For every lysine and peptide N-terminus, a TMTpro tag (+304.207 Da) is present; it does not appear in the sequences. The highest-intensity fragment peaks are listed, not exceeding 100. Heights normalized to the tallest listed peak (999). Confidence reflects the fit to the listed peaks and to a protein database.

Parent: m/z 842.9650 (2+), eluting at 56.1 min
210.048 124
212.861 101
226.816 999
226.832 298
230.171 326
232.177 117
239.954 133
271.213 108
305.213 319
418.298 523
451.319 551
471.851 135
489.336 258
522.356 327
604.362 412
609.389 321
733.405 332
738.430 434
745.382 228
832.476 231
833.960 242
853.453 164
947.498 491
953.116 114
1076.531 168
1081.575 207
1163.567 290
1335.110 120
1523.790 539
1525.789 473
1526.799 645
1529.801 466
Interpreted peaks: y1 +K at 451.319 | y2 +A at 522.356 | y3 +S at 609.389 | y4 +E at 738.430 | y5 +D at 853.453 | y7 +EV at 1081.575 | b1 +L at 418.298 | b2 +A at 489.336 | b3 +D at 604.362 | b4 +E at 733.405 | b5 +V at 832.476 | b6 +D at 947.498 | b8 +ES at 1163.567 | precursor-H2O++ at 833.960 | intact tag at 305.213
ID: LADEVDESAK [0.99]
Formula: C60[13C]14H123N13[15N]4O26 | Calculated monoisotopic mass: 1683.9176 Da | Error: -1.3 ppm | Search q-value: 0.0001 | Order not shown by the fragments: none

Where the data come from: The proteins were cleaved with trypsin. Spectrometer: Orbitrap Fusion Lumos.